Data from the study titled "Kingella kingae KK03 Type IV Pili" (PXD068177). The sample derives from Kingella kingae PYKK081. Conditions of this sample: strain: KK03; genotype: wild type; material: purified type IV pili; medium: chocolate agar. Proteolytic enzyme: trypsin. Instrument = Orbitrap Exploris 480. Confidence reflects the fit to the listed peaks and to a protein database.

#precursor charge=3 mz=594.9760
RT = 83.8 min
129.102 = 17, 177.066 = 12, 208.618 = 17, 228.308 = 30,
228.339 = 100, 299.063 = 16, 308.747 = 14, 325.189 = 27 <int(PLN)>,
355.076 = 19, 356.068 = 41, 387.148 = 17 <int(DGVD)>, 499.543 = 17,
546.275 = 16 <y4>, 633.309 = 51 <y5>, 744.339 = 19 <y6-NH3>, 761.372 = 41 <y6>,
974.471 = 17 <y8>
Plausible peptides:
#1 VDGVDIPLNVQSGQWR - high
Mods: none | Formula: C78H123N23O25 | Monoisotopic mass: 1781.9060 Da | Error: +0.1 ppm | Intensity explained: 40% | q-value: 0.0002 | Observed mass: 1781.906 Da